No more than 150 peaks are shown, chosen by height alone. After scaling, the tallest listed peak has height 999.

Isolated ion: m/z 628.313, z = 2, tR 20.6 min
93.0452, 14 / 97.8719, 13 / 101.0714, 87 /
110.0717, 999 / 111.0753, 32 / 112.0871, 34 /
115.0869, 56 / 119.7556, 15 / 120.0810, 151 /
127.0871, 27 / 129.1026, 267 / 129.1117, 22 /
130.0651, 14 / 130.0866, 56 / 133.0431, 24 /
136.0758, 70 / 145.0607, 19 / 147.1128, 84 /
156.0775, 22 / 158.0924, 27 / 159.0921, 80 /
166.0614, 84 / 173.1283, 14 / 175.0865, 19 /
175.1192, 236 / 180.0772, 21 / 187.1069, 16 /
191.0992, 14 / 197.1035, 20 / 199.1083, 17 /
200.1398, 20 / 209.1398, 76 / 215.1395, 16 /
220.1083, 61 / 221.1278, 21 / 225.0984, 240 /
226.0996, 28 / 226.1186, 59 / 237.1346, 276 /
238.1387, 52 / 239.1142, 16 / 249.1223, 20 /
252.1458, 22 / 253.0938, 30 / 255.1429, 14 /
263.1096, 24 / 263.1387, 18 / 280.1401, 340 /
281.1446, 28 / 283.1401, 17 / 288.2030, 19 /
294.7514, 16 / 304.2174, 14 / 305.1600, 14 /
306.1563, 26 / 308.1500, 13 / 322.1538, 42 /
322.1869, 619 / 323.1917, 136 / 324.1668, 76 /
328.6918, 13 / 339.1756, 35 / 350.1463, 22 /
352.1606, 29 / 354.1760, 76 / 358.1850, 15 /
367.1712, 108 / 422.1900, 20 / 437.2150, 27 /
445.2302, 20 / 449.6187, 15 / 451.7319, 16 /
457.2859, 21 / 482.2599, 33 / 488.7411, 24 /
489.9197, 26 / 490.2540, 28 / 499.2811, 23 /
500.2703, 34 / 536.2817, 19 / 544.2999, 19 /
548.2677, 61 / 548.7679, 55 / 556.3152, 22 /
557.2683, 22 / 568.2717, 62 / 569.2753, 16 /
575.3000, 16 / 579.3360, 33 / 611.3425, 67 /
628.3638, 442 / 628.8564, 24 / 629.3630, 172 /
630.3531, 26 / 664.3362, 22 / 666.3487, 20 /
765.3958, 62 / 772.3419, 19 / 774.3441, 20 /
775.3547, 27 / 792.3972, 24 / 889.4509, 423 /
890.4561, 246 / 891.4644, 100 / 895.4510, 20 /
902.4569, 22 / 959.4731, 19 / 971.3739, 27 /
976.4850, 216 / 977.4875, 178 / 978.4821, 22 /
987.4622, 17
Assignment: (carb)-VHSPQQVDFR (prob. 99%)
Modifications: carbamylation on the N-terminus
Calculated mass: 1254.6105 Da
Explained intensity: 61%
Bond coverage: 9 of 9
Measured neutral mass: 1254.611 Da
Ions assigned:
* 110.0717 = immonium H
* 322.1869 = y(2)
* 889.4509 = y(7)
* 280.1401 = b(2)
* 890.4561 = y(7) isotope
* 225.0984 = internal-HS
* 175.1192 = y(1)
* 976.4850 = y(8)
* 977.4875 = y(8) isotope
* 120.0810 = immonium F
* 323.1917 = y(2) isotope
* 367.1712 = b(3)
* 891.4644 = y(7) 2nd isotope
* 101.0714 = immonium Q
* 354.1760 = internal-PQQ
* 568.2717 = internal-PQQVD
* 548.2677 = y(9)-H2O 2+
* 226.1186 = internal-PQ
* 115.0869 = a(1)
* 548.7679 = y(9)-H2O 2+ isotope
* 339.1756 = a(3)
* 112.0871 = immonium R-NH3
* 111.0753 = immonium H isotope
* 352.1606 = b(6)-NH3 2+
* 281.1446 = b(2) isotope
* 226.0996 = internal-HS isotope
* 158.0924 = y(1)-NH3
* 437.2150 = y(3)
* 792.3972 = y(6)
* 488.7411 = y(8) 2+
* 664.3362 = y(5)
* 252.1458 = a(2)
* 978.4821 = y(8) 2nd isotope
* 129.1117 = immonium R
* 557.2683 = y(9) 2+
* 197.1035 = internal-HS-CO
* 445.2302 = y(7) 2+
* 536.2817 = y(4)
* 569.2753 = internal-PQQVD isotope
* 305.1600 = y(2)-NH3

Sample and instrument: This one is from Homo sapiens. Conditions of this sample: material: lung tissue; clinical group: lung squamous cell carcinoma tumor; method: label-free LC-MS/MS, Q Exactive, basic reversed-phase fractionation; fraction: bRPLC fraction 07. Enzymatic digestion was performed using trypsin. Fragmentation type: HCD.